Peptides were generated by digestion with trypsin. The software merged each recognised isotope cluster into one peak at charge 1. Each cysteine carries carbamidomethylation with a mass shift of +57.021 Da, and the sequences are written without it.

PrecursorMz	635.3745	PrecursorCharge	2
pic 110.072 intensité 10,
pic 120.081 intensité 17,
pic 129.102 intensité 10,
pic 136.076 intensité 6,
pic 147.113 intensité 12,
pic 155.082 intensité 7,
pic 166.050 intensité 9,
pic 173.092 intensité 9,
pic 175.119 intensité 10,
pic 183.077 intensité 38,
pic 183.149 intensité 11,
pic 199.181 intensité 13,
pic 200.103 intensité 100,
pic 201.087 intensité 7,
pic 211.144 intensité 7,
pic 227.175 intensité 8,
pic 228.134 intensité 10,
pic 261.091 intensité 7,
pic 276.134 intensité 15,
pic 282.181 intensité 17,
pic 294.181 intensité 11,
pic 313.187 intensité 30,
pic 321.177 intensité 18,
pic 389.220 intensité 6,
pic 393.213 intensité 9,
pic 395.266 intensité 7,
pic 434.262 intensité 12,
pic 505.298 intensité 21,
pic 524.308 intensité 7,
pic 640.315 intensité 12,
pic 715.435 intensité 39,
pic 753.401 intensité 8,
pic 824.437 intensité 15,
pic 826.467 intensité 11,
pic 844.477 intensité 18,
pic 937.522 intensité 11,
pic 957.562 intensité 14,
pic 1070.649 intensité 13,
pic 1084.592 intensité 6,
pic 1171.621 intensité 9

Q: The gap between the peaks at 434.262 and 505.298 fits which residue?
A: That is a gap of 71.036, so it matches alanine (A) (residue mass 71.037).

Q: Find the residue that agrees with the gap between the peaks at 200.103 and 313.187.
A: The gap is 113.084, which matches leucine or isoleucine (L/I), residue mass 113.084.

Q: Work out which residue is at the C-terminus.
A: Residue: lysine (K).

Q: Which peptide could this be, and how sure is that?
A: AQLIEPIALSSK 99%

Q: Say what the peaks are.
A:
129.102 → y1-18
147.113 → y1
183.077 → b2-17
183.149 → int. PI-28
199.181 → int. LI-28
200.103 → b2
211.144 → int. PI
227.175 → int. LI
282.181 → int. PIA
313.187 → b3
321.177 → y3
395.266 → int. PIAL
434.262 → y4
505.298 → y5
715.435 → y7
826.467 → y8-18
844.477 → y8
957.562 → y9
1070.649 → y10

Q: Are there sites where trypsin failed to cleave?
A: The peptide contains none.

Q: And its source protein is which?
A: SFRICE_013339 (SFRICE_013339, A0A2H1WBV4, Spodoptera frugiperda), residues 412 to 423 (not unique: other genes encoding it, 1).